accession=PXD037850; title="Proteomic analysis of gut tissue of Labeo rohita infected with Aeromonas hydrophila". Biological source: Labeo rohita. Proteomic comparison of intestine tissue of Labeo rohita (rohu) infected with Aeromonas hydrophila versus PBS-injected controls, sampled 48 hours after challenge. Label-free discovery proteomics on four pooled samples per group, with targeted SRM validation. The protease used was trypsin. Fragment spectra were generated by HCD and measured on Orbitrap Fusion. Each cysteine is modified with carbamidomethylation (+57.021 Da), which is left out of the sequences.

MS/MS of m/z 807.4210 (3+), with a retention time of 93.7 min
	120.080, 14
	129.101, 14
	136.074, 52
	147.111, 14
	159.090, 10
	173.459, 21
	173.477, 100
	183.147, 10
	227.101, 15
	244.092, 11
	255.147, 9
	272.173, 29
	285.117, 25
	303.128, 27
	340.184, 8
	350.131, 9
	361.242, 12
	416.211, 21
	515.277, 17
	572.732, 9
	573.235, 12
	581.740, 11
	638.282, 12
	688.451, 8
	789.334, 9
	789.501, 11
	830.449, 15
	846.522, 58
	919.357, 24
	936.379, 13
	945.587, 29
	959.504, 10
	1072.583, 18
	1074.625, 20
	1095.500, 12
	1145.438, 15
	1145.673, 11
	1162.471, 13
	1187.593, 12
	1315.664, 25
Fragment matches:
m/z 147.111: y1 +K
m/z 361.242: y3 +TI
m/z 688.451: y6 +TLL
m/z 789.501: y7 +T
m/z 846.522: y8 +G
m/z 945.587: y9 +V
m/z 1074.625: y10 +E
m/z 1145.673: y11 +A
m/z 244.092: b2 +QD
m/z 936.379: b8
m/z 1162.471: b10 +PE
m/z 581.740: b10^2
m/z 638.282: b11^2 +L
m/z 129.101: y1-18
m/z 919.357: b8-17
m/z 1145.438: b10-17
m/z 572.732: b10-18^2
m/z 227.101: internal PE
m/z 340.184: internal PEL
m/z 120.080: immonium F
m/z 136.074: immonium Y
m/z 573.235: b10-18^2 iso1
Possible sequences:
1. QDYGTHSFPELAEVGTTLLTIK (0.90)
Species: Labeo rohita
Neutral mass: 2419.241 Da